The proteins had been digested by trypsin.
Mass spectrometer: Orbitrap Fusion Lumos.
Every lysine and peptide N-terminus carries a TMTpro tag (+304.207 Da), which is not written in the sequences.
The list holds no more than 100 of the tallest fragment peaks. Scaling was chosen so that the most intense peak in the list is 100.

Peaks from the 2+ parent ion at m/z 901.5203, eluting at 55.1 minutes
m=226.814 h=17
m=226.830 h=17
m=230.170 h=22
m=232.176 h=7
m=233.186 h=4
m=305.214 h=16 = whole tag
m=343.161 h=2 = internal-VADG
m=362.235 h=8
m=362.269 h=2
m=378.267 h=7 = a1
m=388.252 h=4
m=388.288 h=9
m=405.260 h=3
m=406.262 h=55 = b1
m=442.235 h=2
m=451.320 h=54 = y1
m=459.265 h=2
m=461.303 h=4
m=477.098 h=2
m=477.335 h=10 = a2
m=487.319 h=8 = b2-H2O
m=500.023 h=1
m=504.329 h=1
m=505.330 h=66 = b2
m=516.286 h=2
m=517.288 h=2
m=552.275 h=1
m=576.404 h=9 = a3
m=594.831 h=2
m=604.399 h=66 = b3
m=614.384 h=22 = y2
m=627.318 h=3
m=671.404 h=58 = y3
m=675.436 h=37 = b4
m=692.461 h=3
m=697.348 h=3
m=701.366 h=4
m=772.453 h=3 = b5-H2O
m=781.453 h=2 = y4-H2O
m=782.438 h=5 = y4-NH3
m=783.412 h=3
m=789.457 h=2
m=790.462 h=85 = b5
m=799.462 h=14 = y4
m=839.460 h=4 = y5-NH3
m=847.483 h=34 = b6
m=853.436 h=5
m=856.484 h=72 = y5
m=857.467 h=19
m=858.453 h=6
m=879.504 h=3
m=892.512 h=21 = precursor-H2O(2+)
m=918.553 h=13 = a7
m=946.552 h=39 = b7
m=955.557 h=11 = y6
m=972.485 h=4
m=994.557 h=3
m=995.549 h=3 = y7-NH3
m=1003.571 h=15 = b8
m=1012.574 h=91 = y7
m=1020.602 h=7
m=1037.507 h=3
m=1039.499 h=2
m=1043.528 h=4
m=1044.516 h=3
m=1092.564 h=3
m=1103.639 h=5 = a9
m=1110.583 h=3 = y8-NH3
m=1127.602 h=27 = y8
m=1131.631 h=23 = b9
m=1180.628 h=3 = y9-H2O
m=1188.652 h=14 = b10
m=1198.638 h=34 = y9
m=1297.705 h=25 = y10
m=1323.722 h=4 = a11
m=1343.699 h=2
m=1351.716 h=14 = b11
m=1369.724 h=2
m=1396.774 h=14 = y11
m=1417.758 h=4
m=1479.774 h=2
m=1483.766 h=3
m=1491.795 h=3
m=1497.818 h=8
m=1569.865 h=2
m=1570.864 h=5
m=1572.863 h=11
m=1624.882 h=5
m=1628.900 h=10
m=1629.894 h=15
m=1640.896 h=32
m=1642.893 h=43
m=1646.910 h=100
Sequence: TVVADGVGQGYK (0.99)
Modified residues: only the fixed ones | Calculated mass: 1801.0231 Da | Precursor error: +1.6 ppm | Backbone bonds with an ion: 11 of 11 | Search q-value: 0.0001 | Measured neutral mass: 1801.026 Da | Order not shown by the fragments: none